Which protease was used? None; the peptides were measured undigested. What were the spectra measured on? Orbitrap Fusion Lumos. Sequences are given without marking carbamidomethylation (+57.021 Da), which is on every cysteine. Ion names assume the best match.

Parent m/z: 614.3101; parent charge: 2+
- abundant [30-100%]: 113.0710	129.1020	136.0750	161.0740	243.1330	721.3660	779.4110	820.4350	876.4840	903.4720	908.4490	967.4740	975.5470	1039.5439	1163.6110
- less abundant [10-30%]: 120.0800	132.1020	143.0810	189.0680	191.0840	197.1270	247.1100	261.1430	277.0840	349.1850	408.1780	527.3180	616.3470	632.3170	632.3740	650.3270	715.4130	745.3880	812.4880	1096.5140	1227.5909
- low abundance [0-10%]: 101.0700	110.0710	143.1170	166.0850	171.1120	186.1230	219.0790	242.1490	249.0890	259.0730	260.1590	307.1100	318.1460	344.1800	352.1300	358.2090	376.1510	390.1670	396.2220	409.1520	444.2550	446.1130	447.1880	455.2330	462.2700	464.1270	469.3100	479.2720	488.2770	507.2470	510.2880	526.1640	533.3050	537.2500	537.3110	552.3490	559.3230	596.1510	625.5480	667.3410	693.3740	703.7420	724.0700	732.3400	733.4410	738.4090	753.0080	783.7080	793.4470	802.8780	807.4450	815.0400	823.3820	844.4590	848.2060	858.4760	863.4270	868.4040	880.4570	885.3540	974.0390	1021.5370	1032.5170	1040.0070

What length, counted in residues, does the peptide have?
The peptide is 11 residues long.

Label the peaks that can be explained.
132.1020 is y(1) | 261.1430 is y(2) | 408.1780 is y(3) | 507.2470 is y(4) | 876.4840 is y(8) | 1039.5439 is y(9) | 189.0680 is b(2) | 352.1300 is b(3) | 409.1520 is b(4) | 537.2500 is b(5) | 650.3270 is b(6) | 721.3660 is b(7) | 820.4350 is b(8) | 967.4740 is b(9) | 1096.5140 is b(10) | 243.1330 is y(2)-H2O | 344.1800 is y(3)-CH4SO | 390.1670 is y(3)-H2O | 812.4880 is y(8)-CH4SO | 858.4760 is y(8)-H2O | 975.5470 is y(9)-CH4SO | 1021.5370 is y(9)-H2O | 632.3170 is b(6)-H2O | 903.4720 is b(9)-CH4SO | 1032.5170 is b(10)-CH4SO | 161.0740 is a(2) | 693.3740 is a(7) | 143.1170 is int(AV-CO) | 171.1120 is int(AV) | 186.1230 is int(GK) | 247.1100 is int(VM(ox)) | 249.0890 is int(M(ox)E-CO) | 259.0730 is int(M(ox)E-H2O) | 277.0840 is int(M(ox)E) | 318.1460 is int(AVM(ox)) | 349.1850 is int(YGK) | 376.1510 is int(VM(ox)E) | 447.1880 is int(AVM(ox)E) | 462.2700 is int(YGKI) | 136.0750 is immonium Y

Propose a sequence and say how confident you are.
#1 GMYGKIAVM(ox)EL: 0.99